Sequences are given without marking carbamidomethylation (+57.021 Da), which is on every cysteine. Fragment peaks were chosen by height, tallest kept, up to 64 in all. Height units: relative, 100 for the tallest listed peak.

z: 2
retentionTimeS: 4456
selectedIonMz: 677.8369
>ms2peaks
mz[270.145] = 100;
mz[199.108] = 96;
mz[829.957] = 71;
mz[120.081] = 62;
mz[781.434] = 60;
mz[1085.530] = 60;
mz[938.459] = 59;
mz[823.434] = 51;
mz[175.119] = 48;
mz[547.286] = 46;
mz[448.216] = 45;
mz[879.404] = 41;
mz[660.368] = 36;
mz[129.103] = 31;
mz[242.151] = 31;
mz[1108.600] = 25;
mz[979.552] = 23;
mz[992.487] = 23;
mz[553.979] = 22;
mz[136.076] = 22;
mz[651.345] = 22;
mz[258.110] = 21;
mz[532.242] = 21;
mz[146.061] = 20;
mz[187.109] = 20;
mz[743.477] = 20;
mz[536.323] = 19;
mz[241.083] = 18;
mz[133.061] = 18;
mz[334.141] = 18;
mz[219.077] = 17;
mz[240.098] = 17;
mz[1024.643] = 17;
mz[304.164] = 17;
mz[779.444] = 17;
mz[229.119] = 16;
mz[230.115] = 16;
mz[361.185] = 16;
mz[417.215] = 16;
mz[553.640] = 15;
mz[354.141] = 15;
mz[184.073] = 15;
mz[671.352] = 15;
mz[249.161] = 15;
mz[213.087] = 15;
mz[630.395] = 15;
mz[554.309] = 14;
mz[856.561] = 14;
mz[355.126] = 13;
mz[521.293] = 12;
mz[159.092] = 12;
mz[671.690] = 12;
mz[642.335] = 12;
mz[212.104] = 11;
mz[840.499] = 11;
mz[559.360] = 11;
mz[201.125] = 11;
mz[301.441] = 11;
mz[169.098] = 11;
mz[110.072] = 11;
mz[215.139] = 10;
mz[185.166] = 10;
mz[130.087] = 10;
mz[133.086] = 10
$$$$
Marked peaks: y1 +R 175.119 | y3 +AD 361.185 | y4 +S 448.216 | y5 +V 547.286 | y6 +L 660.368 | y7 +Y 823.434 | y8 +D 938.459 | y9 +F 1085.530 | b2 +(fo)-VA 199.108 | b3 +A 270.145 | b4 +F 417.215 | b5 +D 532.242 | a3 242.151 | internal VS-H2O 169.098 | internal VS 187.109 | internal AFD 334.141 | Imm-F 120.081 | Imm-Y 136.076
Best hit: (fo)-VAAFDYLVSADR
Conf.: fairly high, 90%
Molecular formula: C61H91N15O20
Monoisotopic mass: 1353.6565 Da
Precursor error: +2.0 ppm
Explained intensity: 47%
Cleavages seen: 9 of 11
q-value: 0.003
From protein: Acta1 protein (dpp4, B5DDZ4)
Residues: 95-106
Protein's organism: Danio rerio
Observed mass: 1353.659 Da
Order not shown by the fragments: V1-A2, A10-D11

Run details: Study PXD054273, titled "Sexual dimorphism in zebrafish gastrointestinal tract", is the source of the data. Organism: Danio rerio. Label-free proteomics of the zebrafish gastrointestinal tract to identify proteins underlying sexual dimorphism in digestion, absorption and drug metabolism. Digest: trypsin. Instrument: Q Exactive HF, HCD.